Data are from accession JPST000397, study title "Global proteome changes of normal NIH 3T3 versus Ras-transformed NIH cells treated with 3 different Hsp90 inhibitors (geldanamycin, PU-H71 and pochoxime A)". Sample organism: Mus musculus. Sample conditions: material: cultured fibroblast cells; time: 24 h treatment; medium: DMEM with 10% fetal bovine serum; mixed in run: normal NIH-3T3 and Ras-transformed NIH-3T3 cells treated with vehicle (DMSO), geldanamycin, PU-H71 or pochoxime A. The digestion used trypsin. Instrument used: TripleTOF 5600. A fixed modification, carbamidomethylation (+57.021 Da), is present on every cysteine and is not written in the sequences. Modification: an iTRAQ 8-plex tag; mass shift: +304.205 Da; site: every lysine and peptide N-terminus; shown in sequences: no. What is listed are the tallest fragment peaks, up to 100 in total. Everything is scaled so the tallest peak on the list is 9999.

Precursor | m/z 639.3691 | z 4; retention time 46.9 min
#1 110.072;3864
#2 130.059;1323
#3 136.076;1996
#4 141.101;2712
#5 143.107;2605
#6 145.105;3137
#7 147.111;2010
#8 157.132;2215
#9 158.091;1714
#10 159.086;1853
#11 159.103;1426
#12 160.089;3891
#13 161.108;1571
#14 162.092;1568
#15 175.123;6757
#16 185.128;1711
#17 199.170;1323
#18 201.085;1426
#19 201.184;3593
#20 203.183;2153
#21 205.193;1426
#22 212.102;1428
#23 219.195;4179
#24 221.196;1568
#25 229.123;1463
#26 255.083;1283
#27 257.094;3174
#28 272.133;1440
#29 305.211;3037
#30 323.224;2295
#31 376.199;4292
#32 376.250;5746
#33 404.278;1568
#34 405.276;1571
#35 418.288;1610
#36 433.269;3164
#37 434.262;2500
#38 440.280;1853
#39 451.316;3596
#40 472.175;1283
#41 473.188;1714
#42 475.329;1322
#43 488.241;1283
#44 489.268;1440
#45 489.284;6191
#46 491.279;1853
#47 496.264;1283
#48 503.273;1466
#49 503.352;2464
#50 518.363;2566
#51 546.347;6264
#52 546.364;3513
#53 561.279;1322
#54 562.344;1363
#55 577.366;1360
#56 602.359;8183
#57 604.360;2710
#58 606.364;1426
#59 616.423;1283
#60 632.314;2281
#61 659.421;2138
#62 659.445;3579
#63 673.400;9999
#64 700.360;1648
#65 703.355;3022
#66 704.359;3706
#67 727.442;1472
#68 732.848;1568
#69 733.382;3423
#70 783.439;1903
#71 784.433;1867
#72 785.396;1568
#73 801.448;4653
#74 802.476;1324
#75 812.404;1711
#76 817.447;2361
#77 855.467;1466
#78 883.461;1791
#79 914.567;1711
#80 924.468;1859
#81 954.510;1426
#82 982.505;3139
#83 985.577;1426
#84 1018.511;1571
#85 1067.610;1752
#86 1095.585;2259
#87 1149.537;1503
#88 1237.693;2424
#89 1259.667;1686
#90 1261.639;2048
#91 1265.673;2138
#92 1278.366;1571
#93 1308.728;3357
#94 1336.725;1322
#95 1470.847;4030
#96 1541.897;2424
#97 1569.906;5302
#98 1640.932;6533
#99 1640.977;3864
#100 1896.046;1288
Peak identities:
| m/z | ion |
|---|---|
| 376.199 | y3 |
| 489.284 | y4 |
| 602.359 | y5 |
| 673.400 | y6 |
| 801.448 | y7 |
| 985.577 | y9 |
| 1896.046 | y18 |
| 376.250 | b1 |
| 433.269 | b2 |
| 546.347 | b3 |
| 659.445 | b4 |
| 1470.847 | b12 |
| 1569.906 | b13 |
| 1640.932 | b14 |
| 158.091 | y1-17 |
| 272.133 | y2-17 |
| 783.439 | y7-18 |
| 784.433 | y7-17 |
| 1067.610 | y10-17 |
| 405.276 | a2 |
| 518.363 | a3 |
| 136.076 | Y immonium |
| 305.211 | cleaved tag |
Putative peptide: AGLLPSGPRPGYVAIQALLSNR
Assignment confidence: near certain, 99%
Modified residues: only the fixed ones | Calculated monoisotopic mass: 2553.4698 Da | Precursor error: -8.8 ppm | Species: Mus musculus | Measured neutral mass: 2553.447 Da | Order not fixed by the main ion series: P5-Y12, S20-R22